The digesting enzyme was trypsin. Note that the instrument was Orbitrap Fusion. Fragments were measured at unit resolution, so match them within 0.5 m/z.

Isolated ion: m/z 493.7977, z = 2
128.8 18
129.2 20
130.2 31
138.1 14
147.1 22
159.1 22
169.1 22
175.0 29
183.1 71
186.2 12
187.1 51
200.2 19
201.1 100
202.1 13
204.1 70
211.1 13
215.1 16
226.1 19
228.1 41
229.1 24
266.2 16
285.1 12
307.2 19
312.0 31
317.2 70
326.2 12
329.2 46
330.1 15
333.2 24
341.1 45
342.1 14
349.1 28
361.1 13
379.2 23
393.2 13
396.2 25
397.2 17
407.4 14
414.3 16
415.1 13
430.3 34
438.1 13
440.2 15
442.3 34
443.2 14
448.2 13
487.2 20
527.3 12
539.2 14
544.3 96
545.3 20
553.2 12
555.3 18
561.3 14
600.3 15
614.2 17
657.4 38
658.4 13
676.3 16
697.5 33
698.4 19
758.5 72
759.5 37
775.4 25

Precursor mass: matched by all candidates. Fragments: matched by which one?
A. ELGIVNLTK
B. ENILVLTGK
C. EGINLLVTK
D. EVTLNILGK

Answer: D

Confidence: secure
Peak annotations: y(1) at 147.1; a(2) at 201.1; y(2) at 204.1; b(2)-H2O at 211.1; b(2) at 229.1; y(3) at 317.2; y(6)^2+ at 329.2; b(3) at 330.1; y(4) at 430.3; y(5)-NH3 at 527.3; y(5) at 544.3; y(5) M+1 at 545.3; y(6) at 657.4; y(6) M+1 at 658.4; y(7) at 758.5; y(7) M+1 at 759.5